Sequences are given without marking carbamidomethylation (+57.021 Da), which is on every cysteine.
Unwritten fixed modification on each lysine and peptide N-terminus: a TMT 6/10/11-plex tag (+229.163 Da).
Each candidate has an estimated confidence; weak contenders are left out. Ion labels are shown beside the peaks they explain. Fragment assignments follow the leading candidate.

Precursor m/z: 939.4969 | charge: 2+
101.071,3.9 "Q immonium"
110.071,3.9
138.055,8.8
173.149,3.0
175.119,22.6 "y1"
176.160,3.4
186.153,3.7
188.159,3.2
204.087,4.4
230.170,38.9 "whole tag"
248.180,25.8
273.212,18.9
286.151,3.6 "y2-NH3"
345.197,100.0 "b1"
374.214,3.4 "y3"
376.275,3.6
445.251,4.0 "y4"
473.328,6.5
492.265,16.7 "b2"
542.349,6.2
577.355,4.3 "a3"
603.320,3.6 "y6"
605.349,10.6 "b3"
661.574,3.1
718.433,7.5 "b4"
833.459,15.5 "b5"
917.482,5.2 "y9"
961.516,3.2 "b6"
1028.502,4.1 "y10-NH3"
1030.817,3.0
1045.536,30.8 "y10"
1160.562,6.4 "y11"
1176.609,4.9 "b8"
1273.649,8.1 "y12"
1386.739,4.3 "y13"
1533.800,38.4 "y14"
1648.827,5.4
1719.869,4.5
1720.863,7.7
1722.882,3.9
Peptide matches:
  N[+0.9840]FILDQTNVSAAAQR, 0.99
Modified residues: deamidation on N1; Source protein: Heterogeneous nuclear ribonucleoprotein U (Hnrnpu, Q8VEK3); Position in protein: 552-566; Species: Mus musculus; Order not fixed by the main ion series: T7-N8, S10-A11, A13-Q14

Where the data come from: The sample comes from Mus musculus. Recorded for this sample: material: primary lung fibroblasts; tmt channels: control, hypoosmotic, hyperosmotic, low temperature, high temperature (duplicates) mixed in one run. The protease used was trypsin. Acquisition details: instrument Q Exactive, fragmentation HCD.